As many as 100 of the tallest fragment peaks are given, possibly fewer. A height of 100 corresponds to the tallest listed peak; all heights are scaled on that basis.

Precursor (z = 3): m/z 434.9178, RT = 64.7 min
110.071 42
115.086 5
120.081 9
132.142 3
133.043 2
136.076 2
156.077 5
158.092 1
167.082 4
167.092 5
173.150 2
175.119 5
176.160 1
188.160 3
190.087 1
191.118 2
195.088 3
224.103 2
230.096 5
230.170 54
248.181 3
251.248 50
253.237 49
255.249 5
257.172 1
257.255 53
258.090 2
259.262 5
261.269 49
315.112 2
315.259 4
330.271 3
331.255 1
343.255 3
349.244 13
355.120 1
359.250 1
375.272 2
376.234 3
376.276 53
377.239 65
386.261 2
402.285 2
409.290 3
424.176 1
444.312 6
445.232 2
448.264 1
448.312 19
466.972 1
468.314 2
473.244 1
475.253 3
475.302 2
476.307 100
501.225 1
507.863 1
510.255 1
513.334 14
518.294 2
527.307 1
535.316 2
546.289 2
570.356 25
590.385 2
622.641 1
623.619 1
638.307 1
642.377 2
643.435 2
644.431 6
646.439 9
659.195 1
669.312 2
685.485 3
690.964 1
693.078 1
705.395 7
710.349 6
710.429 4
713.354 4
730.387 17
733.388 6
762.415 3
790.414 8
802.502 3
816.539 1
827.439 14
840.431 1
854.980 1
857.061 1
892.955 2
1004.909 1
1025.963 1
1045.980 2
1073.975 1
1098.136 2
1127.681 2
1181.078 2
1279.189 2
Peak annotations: 376.276 (y(1)+ +K(+229.16)), 513.334 (y(2)+ +H), 257.172 (y(2)++), 570.356 (y(3)+ +G), 730.387 (y(4)+ +C(+57.02)), 827.439 (y(5)+ +P), 377.239 (b(1)+ +(+229.16)-F), 476.307 (b(2)+ +V), 733.388 (b(4)+ +PC(+57.02)), 790.414 (b(5)+ +G), 359.250 (y(1)-NH3+), 713.354 (y(4)-NH3+), 349.244 (a(1)+), 448.312 (a(2)+), 705.395 (a(4)+), 762.415 (a(5)+), 167.092 (GH-CO internal), 195.088 (GH internal), 230.096 (PC(+57.02)-CO internal), 258.090 (PC(+57.02) internal), 315.112 (PC(+57.02)G internal), 355.120 (C(+57.02)GH internal), 110.071 (H immonium), 120.081 (F immonium), 133.043 (C(cam) immonium), 230.170 (tag ion)
Candidates, best first:
1. (+229.16)-FVPC(+57.02)GHK(+229.16) | 0.99
Modified residues: a TMT 6/10/11-plex tag on the N-terminus, carbamidomethylation on C4 and a TMT 6/10/11-plex tag on K7 | Error: -0.3 ppm | Explained intensity: 56% | Cleavages seen: 6 of 6 | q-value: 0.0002 | Precursor neutral mass: 1301.732 Da | Stretches of unproven order: none

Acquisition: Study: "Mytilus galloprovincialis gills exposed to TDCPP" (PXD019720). Organism: Mytilus galloprovincialis. Recorded for this sample: run type: fraction series; material: gills; mixed conditions: control, solvent control (acetone) and TDCPP 10 µg/L at 7 and 28 days; extract: high pH reversed-phase peptide fraction; fraction: fraction 7. Protease for the digest: trypsin. The data come from LTQ Orbitrap Elite.